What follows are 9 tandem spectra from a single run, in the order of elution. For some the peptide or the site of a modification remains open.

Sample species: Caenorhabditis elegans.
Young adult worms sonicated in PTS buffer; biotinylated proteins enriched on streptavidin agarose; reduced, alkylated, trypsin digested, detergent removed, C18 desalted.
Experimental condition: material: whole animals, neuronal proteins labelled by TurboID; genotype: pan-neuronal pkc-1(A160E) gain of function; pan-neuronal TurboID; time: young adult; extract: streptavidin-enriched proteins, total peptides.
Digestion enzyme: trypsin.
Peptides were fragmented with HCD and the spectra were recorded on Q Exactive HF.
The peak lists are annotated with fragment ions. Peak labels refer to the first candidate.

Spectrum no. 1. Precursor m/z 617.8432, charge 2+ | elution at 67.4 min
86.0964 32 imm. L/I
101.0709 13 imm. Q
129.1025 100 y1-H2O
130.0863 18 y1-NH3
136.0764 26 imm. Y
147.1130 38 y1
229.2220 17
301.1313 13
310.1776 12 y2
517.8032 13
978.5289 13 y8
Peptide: KQINDNVLYK - fairly confident
Elemental formula: C55H91N15O17
Calculated mass: 1233.6717 Da
Bond coverage: 3 of 9
Precursor neutral mass: 1233.672 Da
Residues the ladder does not order: K1-Q2, I3-L8

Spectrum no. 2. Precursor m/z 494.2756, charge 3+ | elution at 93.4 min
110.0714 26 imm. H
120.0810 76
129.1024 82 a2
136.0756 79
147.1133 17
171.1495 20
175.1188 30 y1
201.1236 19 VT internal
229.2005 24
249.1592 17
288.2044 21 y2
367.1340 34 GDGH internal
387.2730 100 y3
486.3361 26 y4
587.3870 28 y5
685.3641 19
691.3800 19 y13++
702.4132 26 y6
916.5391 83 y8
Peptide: VGDGHVTLDTVVLR - confident
Elemental formula: C64H109N19O21
Calculated mass: 1479.8045 Da
Bond coverage: 8 of 13
Precursor neutral mass: 1479.805 Da
Residues the ladder does not order: G2-V6, T7-L8

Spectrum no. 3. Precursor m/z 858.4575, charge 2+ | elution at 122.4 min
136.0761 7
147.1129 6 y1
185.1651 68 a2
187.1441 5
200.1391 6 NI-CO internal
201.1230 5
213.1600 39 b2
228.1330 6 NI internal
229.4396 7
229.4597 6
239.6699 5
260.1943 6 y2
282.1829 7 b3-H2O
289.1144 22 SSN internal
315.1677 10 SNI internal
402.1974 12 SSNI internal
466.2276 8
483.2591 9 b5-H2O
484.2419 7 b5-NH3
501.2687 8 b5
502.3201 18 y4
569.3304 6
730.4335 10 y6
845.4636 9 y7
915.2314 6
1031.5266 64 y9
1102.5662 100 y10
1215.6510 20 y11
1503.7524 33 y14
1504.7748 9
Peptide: LVSSNIAGEDIDELLK - confident
Elemental formula: C74H126N18O28
Calculated mass: 1714.8989 Da
Bond coverage: 9 of 15
Precursor neutral mass: 1714.900 Da
Residues the ladder does not order: L1-V2, S3-N5, G8-E9, I11-D12, E13-L14

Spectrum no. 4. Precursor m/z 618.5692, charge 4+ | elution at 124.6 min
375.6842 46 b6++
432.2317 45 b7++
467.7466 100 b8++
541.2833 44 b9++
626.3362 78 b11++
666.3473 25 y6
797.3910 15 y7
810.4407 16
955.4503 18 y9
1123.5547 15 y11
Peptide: RLNDHNIAFIGPPASAMFSLGDK - fairly confident
Elemental formula: C110H171N31O32S
Calculated mass: 2470.2427 Da
Bond coverage: 9 of 22
Precursor neutral mass: 2470.248 Da
Residues the ladder does not order: R1-N6, I10-G11, P13-A14, S15-A16, F18-K23

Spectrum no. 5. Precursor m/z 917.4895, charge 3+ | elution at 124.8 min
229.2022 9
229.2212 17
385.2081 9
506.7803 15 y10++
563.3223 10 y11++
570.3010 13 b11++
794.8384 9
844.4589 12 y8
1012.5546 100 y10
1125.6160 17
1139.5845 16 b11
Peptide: SGVAPEKIEEVIGGC(+57.02)VLPAGLGQNVTR - tentative
Precursor neutral mass: 2749.447 Da

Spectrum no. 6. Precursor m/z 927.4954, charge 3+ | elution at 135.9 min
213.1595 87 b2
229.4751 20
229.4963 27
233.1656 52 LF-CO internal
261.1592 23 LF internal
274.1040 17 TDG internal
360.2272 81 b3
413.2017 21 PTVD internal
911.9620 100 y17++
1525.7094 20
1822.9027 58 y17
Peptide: VLFILTDGVPTVDTYTDEVAAGDKLK - tentative
Precursor neutral mass: 2779.464 Da

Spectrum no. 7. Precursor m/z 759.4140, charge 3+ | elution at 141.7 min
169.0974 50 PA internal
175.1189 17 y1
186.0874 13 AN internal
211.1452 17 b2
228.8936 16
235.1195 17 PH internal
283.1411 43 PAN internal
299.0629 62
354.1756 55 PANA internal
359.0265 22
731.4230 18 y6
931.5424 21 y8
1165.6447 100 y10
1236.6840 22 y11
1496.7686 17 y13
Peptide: IPANAVTIEMAPHSLMQAILR - fairly confident
Elemental formula: C100H170N28O28S2
Calculated mass: 2275.2181 Da
Bond coverage: 7 of 20
Precursor neutral mass: 2275.220 Da
Residues the ladder does not order: I1-P2, A3-I8, E9-M10, P12-H13, S14-L15, M16-L20

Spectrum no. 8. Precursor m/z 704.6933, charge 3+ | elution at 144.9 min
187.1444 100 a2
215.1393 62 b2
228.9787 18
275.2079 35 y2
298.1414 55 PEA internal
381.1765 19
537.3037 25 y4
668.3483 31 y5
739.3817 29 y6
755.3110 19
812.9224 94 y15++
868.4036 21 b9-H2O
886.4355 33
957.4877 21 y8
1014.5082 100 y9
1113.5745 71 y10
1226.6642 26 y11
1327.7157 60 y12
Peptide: LTGTDPEATIVGAFAMFDKK - confident
Elemental formula: C95H150N22O30S
Calculated mass: 2111.0609 Da
Bond coverage: 11 of 19
Precursor neutral mass: 2111.058 Da
Residues the ladder does not order: L1-T2, G3-D5, P6-A8, A13-F14, F17-D18

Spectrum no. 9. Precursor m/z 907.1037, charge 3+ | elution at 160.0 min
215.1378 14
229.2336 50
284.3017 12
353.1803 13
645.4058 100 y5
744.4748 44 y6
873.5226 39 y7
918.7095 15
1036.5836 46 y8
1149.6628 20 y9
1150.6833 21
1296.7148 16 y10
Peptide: AC(+57.02)VNNGIADFNSC(+57.02)FLYEVPLLFR - fairly confident
Elemental formula: C123H183N31O35S2
Calculated mass: 2718.2934 Da
Bond coverage: 6 of 22
Precursor neutral mass: 2718.289 Da
Residues the ladder does not order: A1-C13, P19-R23